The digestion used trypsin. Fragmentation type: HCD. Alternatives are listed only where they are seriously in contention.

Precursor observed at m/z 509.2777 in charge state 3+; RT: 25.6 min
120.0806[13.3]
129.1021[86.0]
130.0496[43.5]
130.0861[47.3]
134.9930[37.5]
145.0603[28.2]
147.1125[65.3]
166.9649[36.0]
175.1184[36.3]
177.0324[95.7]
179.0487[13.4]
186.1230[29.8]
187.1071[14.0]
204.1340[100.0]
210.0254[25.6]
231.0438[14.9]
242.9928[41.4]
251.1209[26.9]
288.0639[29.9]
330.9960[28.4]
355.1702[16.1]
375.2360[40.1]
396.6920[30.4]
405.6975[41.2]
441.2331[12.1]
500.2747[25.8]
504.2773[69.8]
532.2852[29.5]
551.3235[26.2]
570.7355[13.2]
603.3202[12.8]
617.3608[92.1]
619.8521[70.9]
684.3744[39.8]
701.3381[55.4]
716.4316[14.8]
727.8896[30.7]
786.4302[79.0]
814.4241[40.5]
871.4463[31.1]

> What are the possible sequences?
  ASEHRQTVLESIR: highly likely, 90%

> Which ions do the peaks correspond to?
175.12: y1
355.17: b6++
375.24: y3
396.69: b7-H2O++
405.70: b7++
504.28: y4
551.32: y9++
617.36: y5
619.85: y10++
684.37: y11++
716.43: y6
727.89: y12++

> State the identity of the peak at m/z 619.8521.
m/z 619.8521 is assigned as y10++, that is, the last 10 residues (HRQTVLESIR), charge 2+.

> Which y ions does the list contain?
y1, y3, y4, y5, y6, y9, y10, y11 and y12.

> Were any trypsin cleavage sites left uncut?
Yes: after R5 (1 in all).

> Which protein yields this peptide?
ATPase family AAA domain-containing protein 3B (ATAD3B, Q5T9A4), residues 215 to 227.